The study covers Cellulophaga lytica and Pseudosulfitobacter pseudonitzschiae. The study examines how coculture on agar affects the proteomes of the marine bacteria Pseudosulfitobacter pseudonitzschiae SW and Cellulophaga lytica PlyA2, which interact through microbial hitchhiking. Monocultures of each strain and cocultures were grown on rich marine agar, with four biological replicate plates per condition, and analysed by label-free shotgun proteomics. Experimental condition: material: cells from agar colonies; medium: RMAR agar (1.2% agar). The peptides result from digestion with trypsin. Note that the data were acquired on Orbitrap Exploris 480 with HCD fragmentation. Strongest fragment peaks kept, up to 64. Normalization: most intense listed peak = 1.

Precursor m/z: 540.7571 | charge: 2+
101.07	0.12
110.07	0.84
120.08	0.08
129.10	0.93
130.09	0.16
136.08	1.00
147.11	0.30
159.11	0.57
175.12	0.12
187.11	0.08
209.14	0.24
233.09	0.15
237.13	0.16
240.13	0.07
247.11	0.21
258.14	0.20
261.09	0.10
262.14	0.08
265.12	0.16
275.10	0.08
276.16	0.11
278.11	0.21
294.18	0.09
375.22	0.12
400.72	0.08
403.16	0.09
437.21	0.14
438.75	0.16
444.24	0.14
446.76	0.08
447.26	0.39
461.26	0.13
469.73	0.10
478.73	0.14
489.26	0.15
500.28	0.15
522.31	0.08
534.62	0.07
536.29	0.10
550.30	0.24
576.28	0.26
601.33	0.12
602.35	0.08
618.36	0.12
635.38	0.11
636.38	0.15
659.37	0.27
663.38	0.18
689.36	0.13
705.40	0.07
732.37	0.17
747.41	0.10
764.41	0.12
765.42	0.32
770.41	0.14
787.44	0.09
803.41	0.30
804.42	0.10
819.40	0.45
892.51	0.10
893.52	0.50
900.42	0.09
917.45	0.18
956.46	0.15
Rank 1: YNNIDWQK (0.90)
Modifications: none; Molecular formula: C49H69N13O15; Share of listed intensity explained: 32%; Bonds covered: 6 of 7; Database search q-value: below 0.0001; Source protein: Glutathione hydrolase proenzyme (Celly_1759, F0RBG1); Protein's organism: Cellulophaga lytica; Observed mass: 1079.500 Da; Order not fixed by the main ion series: W6-Q7
Fragment matches:
- 136.08: Imm-Y
- 129.10: y1-H2O
- 147.11: y1
- 803.41: y6
- 576.28: y4
- 278.11: b2
- 258.14: y2-NH3
- 917.45: y7
- 130.09: y1-NH3
- 461.26: y3
- 689.36: y5
- 101.07: Imm-Q
- 261.09: b2-NH3
- 900.42: y7-NH3
Probably mixed in: HVEAIIHSMTPVER/3 at m/z 540.29, with y1 175.12, b2 237.13, b4 437.21, y4 500.28, b5 550.30, y5 601.33, b6 663.38, y6 732.37, y7 819.40, y8 956.46